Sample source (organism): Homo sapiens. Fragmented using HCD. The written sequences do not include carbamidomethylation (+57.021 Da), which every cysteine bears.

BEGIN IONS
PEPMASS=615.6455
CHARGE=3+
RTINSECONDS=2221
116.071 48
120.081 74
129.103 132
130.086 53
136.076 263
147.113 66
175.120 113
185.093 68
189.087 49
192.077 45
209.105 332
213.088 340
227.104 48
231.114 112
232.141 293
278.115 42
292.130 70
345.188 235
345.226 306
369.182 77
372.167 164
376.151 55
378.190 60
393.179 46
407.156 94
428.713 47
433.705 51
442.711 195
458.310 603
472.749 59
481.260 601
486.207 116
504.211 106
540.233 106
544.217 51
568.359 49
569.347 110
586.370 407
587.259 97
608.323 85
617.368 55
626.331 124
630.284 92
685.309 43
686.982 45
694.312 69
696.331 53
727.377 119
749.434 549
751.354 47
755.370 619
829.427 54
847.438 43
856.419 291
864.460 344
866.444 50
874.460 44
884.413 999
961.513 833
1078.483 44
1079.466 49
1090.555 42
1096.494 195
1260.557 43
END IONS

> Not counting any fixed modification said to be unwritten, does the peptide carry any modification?
No modification to report.

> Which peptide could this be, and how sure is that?
1. STRPPSEEPDYQLLGR (99%)

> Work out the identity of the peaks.
136.076 imm Y | 175.120 y_1 | 185.093 int PS | 189.087 b_2 | 213.088 int PD | 227.104 int EP | 232.141 y_2 | 292.130 int YQ | 345.188 b_3 | 345.226 y_3 | 369.182 b_7-H2O²⁺ | 376.151 int PDY | 378.190 b_7²⁺ | 407.156 int DYQ | 433.705 b_8-H2O²⁺ | 442.711 b_8²⁺ | 458.310 y_4 | 472.749 y_8-NH3²⁺ | 481.260 y_8²⁺ | 504.211 int PDYQ | 540.233 b_10-NH3²⁺ | 569.347 y_5-NH3 | 586.370 y_5 | 608.323 b_6-H2O | 626.331 b_6 | 630.284 b_11²⁺ | 685.309 b_12-H2O²⁺ | 694.312 b_12²⁺ | 727.377 a_7 | 749.434 y_6 | 755.370 b_7 | 847.438 y_7-NH3 | 856.419 a_8 | 864.460 y_7 | 884.413 b_8 | 961.513 y_8 | 1078.483 b_10-H2O | 1079.466 b_10-NH3 | 1090.555 y_9 | 1096.494 b_10

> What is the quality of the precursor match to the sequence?
Expected m/z 615.6428; deviation +4.5 ppm.